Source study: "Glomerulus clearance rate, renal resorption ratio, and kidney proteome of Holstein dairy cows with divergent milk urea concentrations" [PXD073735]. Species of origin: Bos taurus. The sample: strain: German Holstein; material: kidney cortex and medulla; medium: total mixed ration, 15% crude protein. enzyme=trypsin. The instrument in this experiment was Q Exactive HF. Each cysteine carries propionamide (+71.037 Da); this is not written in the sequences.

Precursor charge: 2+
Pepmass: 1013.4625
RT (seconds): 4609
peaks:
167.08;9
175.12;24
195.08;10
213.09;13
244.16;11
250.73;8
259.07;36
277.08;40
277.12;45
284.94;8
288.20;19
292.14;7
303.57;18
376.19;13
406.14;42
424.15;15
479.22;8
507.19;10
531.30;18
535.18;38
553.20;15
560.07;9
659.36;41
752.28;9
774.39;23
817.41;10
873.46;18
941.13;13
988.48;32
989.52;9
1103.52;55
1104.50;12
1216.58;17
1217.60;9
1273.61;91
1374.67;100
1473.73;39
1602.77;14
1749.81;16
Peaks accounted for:
175.12	y1 +R
288.20	y2 +L
531.30	y4 +GW
659.36	y5 +Q
774.39	y6 +D
873.46	y7 +V
988.48	y8 +D
1103.52	y9 +D
1216.58	y10 +L
1273.61	y11 +G
1374.67	y12 +T
1473.73	y13 +V
1602.77	y14 +E
277.08	b2 +EM(ox)
424.15	b3 +F
553.20	b4 +E
213.09	b2-CH4SO
259.07	b2-H2O
406.14	b3-H2O
535.18	b4-H2O
277.12	internal FE
376.19	internal FEV
First choice: EM(ox)FEVTGLDDVDQGWLR
Match probability: 0.99
Molecular formula: C88H132N22O31S | Calculated monoisotopic mass: 2024.9150 Da | Precursor error: -2.2 ppm | Intensity explained: 81% | Bond coverage: 14 of 16 | Source protein: Chitinase domain-containing protein 1 (CHID1, Q5EAB4) | Residues the ladder does not order: E1-M2, G14-W15